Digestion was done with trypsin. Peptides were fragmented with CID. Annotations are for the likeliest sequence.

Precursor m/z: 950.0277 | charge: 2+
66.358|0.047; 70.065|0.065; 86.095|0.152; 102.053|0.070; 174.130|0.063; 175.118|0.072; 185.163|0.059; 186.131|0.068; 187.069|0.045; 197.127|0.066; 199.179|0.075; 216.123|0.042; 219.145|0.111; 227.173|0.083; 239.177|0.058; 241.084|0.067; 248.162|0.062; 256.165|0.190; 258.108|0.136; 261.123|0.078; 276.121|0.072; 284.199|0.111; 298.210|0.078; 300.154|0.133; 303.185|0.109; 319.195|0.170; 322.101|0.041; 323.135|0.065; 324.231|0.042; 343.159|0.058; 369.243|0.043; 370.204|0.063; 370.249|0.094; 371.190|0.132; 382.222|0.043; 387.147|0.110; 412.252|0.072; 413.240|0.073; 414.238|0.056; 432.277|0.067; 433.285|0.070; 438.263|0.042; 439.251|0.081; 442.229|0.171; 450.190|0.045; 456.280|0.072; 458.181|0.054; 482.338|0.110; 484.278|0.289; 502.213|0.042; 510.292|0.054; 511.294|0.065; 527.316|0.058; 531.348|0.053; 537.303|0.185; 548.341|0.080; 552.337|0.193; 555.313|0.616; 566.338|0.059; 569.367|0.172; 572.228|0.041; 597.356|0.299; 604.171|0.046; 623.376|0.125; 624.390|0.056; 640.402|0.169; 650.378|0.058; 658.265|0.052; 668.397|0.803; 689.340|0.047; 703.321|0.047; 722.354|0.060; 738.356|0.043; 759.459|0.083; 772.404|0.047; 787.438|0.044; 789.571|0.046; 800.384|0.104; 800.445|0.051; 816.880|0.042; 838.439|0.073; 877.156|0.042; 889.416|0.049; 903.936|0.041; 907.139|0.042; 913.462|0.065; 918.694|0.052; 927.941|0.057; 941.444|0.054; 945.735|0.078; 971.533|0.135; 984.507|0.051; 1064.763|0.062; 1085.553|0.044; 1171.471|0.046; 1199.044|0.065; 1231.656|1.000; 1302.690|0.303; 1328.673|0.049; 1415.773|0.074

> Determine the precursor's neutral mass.
Mass (neutral) 1898.041 Da, computed as (m/z − 1.00728) × 2.

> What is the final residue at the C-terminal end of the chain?
Lysine (K)

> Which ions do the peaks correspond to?
248.16: y2+ +TK, 319.20: y3+ +A, 432.28: y4+ +I, 531.35: y5+ +V, 759.46: y7+ +DL, 971.53: y9+ +PD, 1231.66: y11+ +PY, 1302.69: y12+ +A, 1415.77: y13+ +L, 227.17: b2+ +LI, 284.20: b3+ +G, 413.24: b4+ +E, 484.28: b5+ +A, 597.36: b6+ +L, 668.40: b7+ +A, 650.38: b7-H2O+, 199.18: a2+, 456.28: a5+, 569.37: a6+, 640.40: a7+, 256.17: int(ALA), 258.11: int(GEA), 300.15: int(IGE), 371.19: int(IGEA), 70.07: immonium P, 86.10: immonium L/I

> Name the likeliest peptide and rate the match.
LIGEALAPYPDDLVIATK
Confidence: 99%

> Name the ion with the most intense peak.
You are looking at y11+ at m/z 1231.656, which corresponds to the last 11 residues (PYPDDLVIATK), charge 1+.

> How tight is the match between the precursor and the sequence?
Against the calculated m/z of 950.0273, the error is +0.4 ppm.

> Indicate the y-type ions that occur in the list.
y2, y3, y4, y5, y7, y9, y11, y12 and y13.

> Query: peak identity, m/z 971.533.
It is y9+ at m/z 971.533: the last 9 residues (PDDLVIATK), charge 1+.